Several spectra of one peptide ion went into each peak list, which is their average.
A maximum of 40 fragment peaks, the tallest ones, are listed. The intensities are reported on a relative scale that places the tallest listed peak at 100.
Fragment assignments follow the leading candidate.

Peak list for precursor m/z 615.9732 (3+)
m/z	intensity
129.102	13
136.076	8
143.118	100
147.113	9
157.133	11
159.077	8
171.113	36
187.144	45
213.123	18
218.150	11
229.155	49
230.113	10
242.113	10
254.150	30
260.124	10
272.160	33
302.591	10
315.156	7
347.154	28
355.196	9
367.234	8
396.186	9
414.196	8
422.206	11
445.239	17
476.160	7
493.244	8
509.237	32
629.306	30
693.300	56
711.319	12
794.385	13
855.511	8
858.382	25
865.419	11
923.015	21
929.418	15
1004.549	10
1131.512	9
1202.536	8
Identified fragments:
147.113 → y1 +K
218.150 → y2 +A
422.206 → y4 +G[+15.9949]M
509.237 → y5 +S
711.319 → y6 +W[+15.9949]
858.382 → y7 +F
929.418 → y8 +A
1131.512 → y10 +TT
171.113 → b2 +GI
272.160 → b3 +T
129.102 → y1-H2O
693.300 → y6-H2O
347.154 → y6-H2O^2+
254.150 → b3-H2O
367.234 → b4-H2O
143.118 → a2
159.077 → internal SA
230.113 → internal SAA
242.113 → internal TSA-H2O
260.124 → internal TSA
Peptide candidates:
#1 GITITSAATTAFW[+15.9949]SG[+15.9949]MAK, probability 0.98
PTMs: oxidation on W13 and oxidation on G15 | Theoretical neutral mass: 1844.8979 Da | Protein: Elongation factor G (fusA, P0A6M8) | Protein positions: 60-77 | Species: Escherichia coli

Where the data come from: Sample from Escherichia coli. Fragmentation was done with HCD.